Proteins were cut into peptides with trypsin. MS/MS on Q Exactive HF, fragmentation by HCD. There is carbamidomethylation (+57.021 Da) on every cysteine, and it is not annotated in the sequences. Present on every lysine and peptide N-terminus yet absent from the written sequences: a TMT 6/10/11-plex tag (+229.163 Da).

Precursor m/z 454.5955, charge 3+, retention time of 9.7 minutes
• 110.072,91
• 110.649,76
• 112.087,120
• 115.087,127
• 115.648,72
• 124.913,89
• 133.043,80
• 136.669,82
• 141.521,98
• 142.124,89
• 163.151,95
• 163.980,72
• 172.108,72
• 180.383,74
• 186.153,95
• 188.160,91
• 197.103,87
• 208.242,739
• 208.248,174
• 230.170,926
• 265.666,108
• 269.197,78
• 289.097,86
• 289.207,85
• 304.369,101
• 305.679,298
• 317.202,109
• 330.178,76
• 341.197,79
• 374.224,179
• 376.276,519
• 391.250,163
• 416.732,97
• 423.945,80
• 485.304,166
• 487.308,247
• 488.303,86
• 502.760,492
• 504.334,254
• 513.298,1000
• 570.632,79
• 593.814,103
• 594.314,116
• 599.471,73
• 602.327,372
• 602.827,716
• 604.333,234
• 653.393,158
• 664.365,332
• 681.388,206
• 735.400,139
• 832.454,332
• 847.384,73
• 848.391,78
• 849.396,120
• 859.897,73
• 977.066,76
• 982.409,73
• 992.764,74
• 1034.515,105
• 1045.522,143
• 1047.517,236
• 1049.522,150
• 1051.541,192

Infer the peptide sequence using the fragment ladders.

Neutral precursor mass: 1360.765 Da, from m/z 454.5955 at charge 3+.

y series | from C-terminus | start H2O + H+ (19.018):
y1 376.276: +357.258 = K(+229.16)
y2 504.334: +128.058 = Q
y3 664.365: +160.031 = C(+57.02)
y4 735.400: +71.035 = A
y5 832.454: +97.054 = P
End of the y ladder to MH+: 529.32 = a gap, not read here

Series: b; read from: N-terminus; start: a proton (1.007):
b1 317.202: +316.195 = S with the terminal +229.16
b2 374.224: +57.022 = G

b 374.224 plus y 832.454 differs from the neutral mass plus two protons by 156.10 = R

Assigned peptide SGRPACQK, theoretical mass 1360.765 Da.

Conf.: 0.99
Peak annotations:
376.276	y1
504.334	y2
664.365	y3
735.400	y4
832.454	y5
416.732	y5^2
317.202	b1
374.224	b2
265.666	b3^2
487.308	y2-17
513.298	b3-17
305.679	b4-17^2
681.388	b5-17
341.197	b5-17^2
289.207	a1
112.087	imm(R-17)
133.043	imm(C(cam))
230.170	whole tag